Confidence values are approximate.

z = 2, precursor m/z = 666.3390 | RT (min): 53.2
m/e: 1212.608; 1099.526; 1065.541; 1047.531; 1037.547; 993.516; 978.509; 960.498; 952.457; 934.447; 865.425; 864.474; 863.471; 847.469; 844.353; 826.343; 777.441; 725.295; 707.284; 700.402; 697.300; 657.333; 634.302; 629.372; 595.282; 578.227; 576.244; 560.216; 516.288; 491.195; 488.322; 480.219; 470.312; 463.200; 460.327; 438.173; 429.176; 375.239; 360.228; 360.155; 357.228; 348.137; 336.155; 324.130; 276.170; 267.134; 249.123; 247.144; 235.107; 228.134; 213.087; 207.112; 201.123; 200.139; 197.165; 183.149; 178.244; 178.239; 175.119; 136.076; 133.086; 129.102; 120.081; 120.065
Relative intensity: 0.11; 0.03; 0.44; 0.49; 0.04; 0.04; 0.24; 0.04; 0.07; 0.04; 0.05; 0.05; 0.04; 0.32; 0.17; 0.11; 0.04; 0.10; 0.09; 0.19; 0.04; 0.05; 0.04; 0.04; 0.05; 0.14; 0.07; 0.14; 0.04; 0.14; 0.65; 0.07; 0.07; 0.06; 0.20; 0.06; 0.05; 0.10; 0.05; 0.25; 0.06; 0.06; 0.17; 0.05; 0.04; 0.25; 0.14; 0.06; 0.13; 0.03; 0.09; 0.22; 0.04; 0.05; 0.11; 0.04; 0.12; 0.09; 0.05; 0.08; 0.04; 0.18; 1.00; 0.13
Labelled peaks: 120.081 imm. F; 488.322 b4; 1047.531 b9-H2O; 1065.541 b9; 847.469 b7; 267.134 y2; 360.155 internal PDF; 978.509 b8; 207.112 internal SF-CO; 460.327 a4; 700.402 b6; 336.155 y3-H2O; 844.353 y7; 578.227 internal PDFMS; 491.195 internal PDFM; 249.123 y2-H2O; 120.065 y1; 235.107 internal SF; 826.343 y7-H2O; 1212.608 b10; 725.295 internal PDFMSF; 375.239 b3; 213.087 internal PD; 470.312 b4-H2O; 357.228 b3-H2O; 247.144 internal FV; 657.333 p-H2O(2+); 360.228 internal FVI; 1037.547 a9; 276.170 b2; 960.498 b8-H2O
Putative peptide: KFVIPDFMSFT
Confidence: almost certain, 99%
Formula: C65H94N12O16S
Mass error: +0.2 ppm
Protein match: Glutaminase kidney isoform, mitochondrial (GLS, O94925)
Species: Homo sapiens
Stretches of unproven order: K1-F2, P5-D6

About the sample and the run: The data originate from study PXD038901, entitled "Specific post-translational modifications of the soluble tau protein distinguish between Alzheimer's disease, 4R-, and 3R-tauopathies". The sample originates from Homo sapiens. The sample: material: post mortem brain cortex. Proteins were cut into peptides with trypsin. Instrument used: Orbitrap Fusion Lumos. Fragmentation used: HCD.